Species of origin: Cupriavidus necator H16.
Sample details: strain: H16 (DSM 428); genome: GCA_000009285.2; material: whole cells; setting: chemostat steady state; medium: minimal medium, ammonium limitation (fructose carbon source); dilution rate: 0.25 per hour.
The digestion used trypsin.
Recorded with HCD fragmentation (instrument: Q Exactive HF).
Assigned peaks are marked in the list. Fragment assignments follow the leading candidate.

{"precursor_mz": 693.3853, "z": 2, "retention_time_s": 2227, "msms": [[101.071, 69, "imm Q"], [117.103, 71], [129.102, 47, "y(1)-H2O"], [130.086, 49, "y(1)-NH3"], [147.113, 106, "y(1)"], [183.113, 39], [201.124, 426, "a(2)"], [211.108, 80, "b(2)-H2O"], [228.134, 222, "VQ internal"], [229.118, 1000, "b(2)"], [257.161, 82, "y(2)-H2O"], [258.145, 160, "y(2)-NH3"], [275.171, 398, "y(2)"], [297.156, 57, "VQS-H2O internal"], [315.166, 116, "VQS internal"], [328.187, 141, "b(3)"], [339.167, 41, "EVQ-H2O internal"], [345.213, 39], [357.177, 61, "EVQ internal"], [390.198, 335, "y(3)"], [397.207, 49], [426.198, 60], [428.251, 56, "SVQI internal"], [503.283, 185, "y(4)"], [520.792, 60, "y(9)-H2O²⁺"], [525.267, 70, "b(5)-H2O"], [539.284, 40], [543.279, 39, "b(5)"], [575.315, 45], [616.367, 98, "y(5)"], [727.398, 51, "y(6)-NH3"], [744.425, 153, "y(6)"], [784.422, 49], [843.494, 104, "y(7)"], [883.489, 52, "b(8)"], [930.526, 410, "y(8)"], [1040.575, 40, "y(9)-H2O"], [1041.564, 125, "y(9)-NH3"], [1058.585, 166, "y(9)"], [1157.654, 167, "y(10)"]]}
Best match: VEVQSVQILN[Deamidated]QK, probability 99%
Precursor error: -0.1 ppm; Explained intensity: 93%; Bond coverage: 10 of 11; Observed mass: 1384.756 Da